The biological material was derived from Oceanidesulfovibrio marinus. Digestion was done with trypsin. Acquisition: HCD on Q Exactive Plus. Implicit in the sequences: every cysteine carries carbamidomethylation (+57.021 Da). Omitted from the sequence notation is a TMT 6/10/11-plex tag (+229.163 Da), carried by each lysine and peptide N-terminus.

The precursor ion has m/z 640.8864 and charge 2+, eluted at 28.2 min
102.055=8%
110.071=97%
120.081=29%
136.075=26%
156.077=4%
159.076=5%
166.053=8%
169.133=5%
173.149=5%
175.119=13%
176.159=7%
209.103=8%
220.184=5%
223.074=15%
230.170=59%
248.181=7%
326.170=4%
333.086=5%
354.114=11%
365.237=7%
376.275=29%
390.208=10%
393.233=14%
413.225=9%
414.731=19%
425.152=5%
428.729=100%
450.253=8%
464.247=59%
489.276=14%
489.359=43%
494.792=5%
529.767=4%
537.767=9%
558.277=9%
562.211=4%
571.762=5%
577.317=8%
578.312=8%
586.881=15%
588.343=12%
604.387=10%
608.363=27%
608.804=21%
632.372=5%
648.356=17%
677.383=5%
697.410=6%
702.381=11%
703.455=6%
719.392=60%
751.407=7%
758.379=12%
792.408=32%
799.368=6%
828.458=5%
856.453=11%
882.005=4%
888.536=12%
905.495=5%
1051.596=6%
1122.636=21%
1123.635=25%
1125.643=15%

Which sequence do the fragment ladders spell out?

The 2+ precursor ion, m/z 640.8864, has neutral mass 1279.758 Da.

y ladder, read from the C-terminal end, beginning with water plus a proton (19.018):
y1 376.275: +357.257 = K(+229.16)
y2 489.359: +113.084 = L/I
y3 604.387: +115.028 = D
y4 703.455: +99.068 = V
y6 888.536: +185.081 = a gap that may be A + N, or G + Q (this step gives no order)
The gap from the last y ion to the whole peptide (MH+) is 392.23, which corresponds to Y with the terminal +229.16

b ladder (N-terminus first), start = proton (1.007):
b1 393.233: +392.226 = Y with the terminal +229.16
b2 450.253: +57.020 = G
b3 578.312: +128.059 = Q
b4 677.383: +99.071 = V
b5 792.408: +115.025 = D
b6 905.495: +113.087 = L/I
Remaining mass between the last b ion and MH+ - H2O: 357.26 = K(+229.16)

With a calculated mass of 1279.754 Da, YGQVDIK is the matched peptide. The masses do not tell L from I, so that choice is not read from the ladders.

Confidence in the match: 99%
Fragment ions: immonium Y (136.075), intact tag (230.170), a1 (365.237), y1 (376.275), b1 (393.233), b2 (450.253), y2 (489.359), b3 (578.312), y3 (604.387), p-NH3 2+ (632.372), b4 (677.383), y4 (703.455), b5 (792.408), y6 (888.536), b6 (905.495)